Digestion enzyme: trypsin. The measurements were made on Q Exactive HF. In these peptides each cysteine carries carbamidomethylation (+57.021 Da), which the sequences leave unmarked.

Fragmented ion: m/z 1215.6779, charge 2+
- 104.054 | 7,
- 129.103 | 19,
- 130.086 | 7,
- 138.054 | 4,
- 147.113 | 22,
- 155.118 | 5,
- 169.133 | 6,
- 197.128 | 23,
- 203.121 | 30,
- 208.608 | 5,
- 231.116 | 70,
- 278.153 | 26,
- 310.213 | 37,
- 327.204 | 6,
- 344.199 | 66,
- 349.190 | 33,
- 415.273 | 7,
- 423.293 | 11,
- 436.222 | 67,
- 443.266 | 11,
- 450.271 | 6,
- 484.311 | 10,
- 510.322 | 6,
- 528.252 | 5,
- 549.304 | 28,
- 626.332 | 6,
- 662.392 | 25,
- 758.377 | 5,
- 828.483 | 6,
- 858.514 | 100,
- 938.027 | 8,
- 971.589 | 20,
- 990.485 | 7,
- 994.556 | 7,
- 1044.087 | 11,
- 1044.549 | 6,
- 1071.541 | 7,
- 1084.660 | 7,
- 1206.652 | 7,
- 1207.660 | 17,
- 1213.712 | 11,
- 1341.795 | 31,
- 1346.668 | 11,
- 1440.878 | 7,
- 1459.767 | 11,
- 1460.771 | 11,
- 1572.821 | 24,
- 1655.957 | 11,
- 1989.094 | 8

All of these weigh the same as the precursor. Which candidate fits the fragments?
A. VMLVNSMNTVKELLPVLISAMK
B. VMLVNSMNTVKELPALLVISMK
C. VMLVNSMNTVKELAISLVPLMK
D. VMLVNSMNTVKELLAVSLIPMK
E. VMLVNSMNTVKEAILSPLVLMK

Choice A, VMLVNSMNTVKELLPVLISAMK. Matched ions (b and y): 23 for A, 17 for B, 17 for C, 19 for D and 15 for E.

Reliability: 99%
Peak assignments: M immonium (104.054), y1-H2O (129.103), y1-NH3 (130.086), y1 (147.113), int. PV-CO (169.133), int. PV (197.128), a2 (203.121), b2 (231.116), y2 (278.153), int. LPV (310.213), int. LVN (327.204), b3 (344.199), y3 (349.190), a4 (415.273), int. LLPV (423.293), y4 (436.222), b4 (443.266), int. KELL (484.311), y5 (549.304), b6-H2O (626.332), y6 (662.392), y15++ (828.483), y8 (858.514), y9 (971.589), b9 (990.485), y18++ (994.556), y19++ (1044.087), b10-H2O (1071.541), y10 (1084.660), precursor-H2O++ (1206.652), y11 (1213.712), y12 (1341.795), b12 (1346.668), y13 (1440.878), b13 (1459.767), b13 M+1 (1460.771), b14 (1572.821), y15 (1655.957)